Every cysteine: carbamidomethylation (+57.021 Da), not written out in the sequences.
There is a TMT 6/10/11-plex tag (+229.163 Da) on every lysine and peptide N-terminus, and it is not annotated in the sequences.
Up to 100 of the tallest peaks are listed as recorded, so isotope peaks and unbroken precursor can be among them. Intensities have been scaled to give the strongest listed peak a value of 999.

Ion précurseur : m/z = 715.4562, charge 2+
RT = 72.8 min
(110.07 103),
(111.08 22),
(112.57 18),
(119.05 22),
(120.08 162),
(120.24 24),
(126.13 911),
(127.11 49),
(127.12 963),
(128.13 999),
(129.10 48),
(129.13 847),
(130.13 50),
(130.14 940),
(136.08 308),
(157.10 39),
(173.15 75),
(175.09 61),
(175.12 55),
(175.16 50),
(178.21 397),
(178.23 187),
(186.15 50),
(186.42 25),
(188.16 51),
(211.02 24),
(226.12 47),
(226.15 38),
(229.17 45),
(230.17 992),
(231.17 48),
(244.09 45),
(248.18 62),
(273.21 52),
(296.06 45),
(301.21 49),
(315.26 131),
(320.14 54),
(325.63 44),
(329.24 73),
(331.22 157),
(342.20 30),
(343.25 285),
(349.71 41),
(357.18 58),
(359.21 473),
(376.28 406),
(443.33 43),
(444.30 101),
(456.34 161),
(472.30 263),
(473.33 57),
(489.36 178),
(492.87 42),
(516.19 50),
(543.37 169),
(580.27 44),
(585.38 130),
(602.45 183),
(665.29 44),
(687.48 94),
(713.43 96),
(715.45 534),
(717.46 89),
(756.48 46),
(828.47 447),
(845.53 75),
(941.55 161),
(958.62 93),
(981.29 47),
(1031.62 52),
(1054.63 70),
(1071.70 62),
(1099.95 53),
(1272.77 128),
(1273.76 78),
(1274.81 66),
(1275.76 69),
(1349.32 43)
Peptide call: EILQDLIK (99%)
Modifications: only the fixed ones; Theoretical neutral mass: 1428.8958 Da; Precursor mass error: +1.5 ppm; Cleavages seen: 7 of 7; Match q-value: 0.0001; Source protein: Proteasome adapter and scaffold protein ECM29 (Ecpas, Q6PDI5); Neutral mass: 1428.898 Da; Order taken from the database: none
Ions assigned: 376.28 y1, 489.36 y2, 602.45 y3, 717.46 y4, 845.53 y5, 958.62 y6, 1071.70 y7, 359.21 b1, 472.30 b2, 585.38 b3, 713.43 b4, 828.47 b5, 941.55 b6, 1054.63 b7, 331.22 a1, 444.30 a2, 715.45 p²⁺, 342.20 internal DLI, 357.18 internal LQD, 230.17 cleaved tag, 126.13 reporter, 127.12 reporter, 128.13 reporter, 129.13 reporter, 130.13 reporter, 130.14 reporter, 231.17 cleaved tag M+1

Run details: In terms of species, the sample is from Mus musculus. Recorded for this sample: run type: fraction series; material: tibialis anterior muscle. The digest was prepared with trypsin. Mass spectrometer LTQ Orbitrap Elite, fragmentation HCD.